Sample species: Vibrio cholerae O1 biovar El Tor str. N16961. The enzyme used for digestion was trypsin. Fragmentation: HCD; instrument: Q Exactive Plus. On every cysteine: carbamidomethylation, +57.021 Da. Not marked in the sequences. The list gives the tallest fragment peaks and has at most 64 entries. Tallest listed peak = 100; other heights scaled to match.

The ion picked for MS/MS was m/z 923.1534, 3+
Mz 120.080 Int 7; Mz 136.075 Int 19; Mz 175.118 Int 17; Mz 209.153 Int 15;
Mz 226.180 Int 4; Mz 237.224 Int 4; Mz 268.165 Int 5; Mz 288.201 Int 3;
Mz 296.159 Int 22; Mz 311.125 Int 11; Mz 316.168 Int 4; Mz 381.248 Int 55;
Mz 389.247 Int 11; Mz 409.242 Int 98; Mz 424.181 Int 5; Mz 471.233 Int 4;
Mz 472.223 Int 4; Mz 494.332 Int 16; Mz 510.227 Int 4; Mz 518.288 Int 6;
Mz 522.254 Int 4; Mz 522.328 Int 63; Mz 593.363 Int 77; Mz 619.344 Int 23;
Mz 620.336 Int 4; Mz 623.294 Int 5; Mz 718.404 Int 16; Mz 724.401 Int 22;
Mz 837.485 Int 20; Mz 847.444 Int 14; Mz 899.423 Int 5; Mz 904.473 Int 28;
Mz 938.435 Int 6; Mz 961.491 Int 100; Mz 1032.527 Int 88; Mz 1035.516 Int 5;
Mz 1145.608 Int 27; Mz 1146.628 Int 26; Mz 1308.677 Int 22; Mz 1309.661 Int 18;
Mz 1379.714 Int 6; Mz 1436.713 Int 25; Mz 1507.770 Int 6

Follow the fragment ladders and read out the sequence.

A neutral mass of 2766.438 Da follows from the precursor at m/z 923.1534 with charge 3+.

y ions, from the C-terminus, starting at water plus a proton (19.018):
y1 175.118: +156.100 = R
y2 288.201: +113.083 = L/I
y3 389.247: +101.046 = T
y4 518.288: +129.041 = E
y5 619.344: +101.056 = T
y6 718.404: +99.060 = V
y7 847.444: +129.040 = E
y8 904.473: +57.029 = G
y9 961.491: +57.018 = G
y10 1032.527: +71.036 = A
y11 1145.608: +113.081 = L/I
y12 1308.677: +163.069 = Y
y13 1379.714: +71.037 = A
y? 1507.770: +128.056 = a gap that fits Q, or A + G (order open)
From the final y ion to the whole peptide (MH+): 1259.68 = a gap of unknown composition

b series from the N-terminal end, starting value H+ (1.007):
b? 296.159: +295.152 = a gap of unknown composition
b? 409.242: +113.083 = L/I
b? 522.328: +113.086 = L/I
b? 593.363: +71.035 = A
b? 724.401: +131.038 = M
b? 837.485: +113.084 = L/I

The complement of y 1507.770 lies 423.20 from b 837.485: a gap of unknown composition

Sequence with mass gaps: <295.152>LLAML<423.20><128.056>AYLAGGEVTETLR. I and L are not distinguished.

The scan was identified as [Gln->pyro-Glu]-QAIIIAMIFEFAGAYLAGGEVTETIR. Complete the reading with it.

295.152: [Gln->pyro-Glu]-QAI, 295.153 by calculation
423.20: FEF, 423.179 by calculation
128.056: AG, 128.059 by calculation
Peptide mass: 2766.430 Da (calculated).

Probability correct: 99%
Interpreted peaks: 175.118 y1; 288.201 y2; 389.247 y3; 518.288 y4; 619.344 y5; 718.404 y6; 847.444 y7; 904.473 y8; 961.491 y9; 1032.527 y10; 1145.608 y11; 1308.677 y12; 1379.714 y13; 1436.713 y14; 1507.770 y15; 296.159 b3; 409.242 b4; 522.328 b5; 593.363 b6; 724.401 b7; 837.485 b8; 268.165 a3; 381.248 a4; 494.332 a5; 316.168 int(IAM); 424.181 int(FEF); 120.080 Imm-F; 136.075 Imm-Y